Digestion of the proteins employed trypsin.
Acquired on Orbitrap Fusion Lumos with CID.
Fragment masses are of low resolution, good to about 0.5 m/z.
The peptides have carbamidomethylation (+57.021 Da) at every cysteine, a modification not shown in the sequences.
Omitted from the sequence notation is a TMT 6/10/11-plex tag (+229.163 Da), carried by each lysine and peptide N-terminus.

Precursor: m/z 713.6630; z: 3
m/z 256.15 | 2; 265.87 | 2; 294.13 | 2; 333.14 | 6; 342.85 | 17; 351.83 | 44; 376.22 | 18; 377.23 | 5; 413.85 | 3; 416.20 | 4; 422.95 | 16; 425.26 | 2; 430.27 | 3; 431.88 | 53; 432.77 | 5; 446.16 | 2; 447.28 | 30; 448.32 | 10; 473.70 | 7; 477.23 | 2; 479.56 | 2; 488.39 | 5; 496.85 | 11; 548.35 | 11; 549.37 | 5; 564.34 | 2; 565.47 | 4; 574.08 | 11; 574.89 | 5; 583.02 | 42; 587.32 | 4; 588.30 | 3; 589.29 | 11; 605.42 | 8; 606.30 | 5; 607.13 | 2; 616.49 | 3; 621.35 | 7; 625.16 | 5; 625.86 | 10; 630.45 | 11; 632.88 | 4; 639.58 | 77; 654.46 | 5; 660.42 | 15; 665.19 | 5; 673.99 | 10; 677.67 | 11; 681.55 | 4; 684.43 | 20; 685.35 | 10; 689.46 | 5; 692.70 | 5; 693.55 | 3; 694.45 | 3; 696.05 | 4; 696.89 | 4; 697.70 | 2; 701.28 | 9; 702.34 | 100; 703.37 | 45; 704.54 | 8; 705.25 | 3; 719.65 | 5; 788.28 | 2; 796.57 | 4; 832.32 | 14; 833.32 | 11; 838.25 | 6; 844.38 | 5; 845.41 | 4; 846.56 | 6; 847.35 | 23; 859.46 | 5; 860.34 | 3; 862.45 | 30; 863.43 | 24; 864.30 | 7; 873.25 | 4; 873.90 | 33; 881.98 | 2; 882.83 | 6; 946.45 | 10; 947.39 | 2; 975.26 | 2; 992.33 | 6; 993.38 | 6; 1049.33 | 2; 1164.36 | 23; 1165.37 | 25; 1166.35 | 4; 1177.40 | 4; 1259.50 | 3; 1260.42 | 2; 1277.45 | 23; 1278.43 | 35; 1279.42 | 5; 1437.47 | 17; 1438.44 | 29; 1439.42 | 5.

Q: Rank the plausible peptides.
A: DDNEECGDICPGTAK - 0.99

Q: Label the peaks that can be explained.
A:
  351.83 y5^2+
  376.22 y1
  377.23 y1 13C
  430.27 y2-NH3
  431.88 y6^2+
  447.28 y2
  448.32 y2 13C
  488.39 y7^2+
  496.85 b6^2+
  548.35 y3
  549.37 y3 13C
  583.02 b8^2+
  587.32 y4-H2O
  605.42 y4
  630.45 b9-H2O^2+
  639.58 b9^2+
  654.46 y10^2+
  684.43 y5-H2O
  702.34 y5
  703.37 y5 13C
  832.32 b5
  844.38 y6-H2O
  862.45 y6
  975.26 b6-NH3
  992.33 b6
  1049.33 b7
  1164.36 b8
  1259.50 b9-H2O
  1277.45 b9
  1437.47 b10

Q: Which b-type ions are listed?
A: b5, b6, b7, b8, b9 and b10.

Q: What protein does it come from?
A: Insulin receptor (INSR, P06213), residues 177 to 191.

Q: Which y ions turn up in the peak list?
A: y1, y2, y3, y4, y5, y6, y7 and y10.

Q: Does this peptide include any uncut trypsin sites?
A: Count: 0.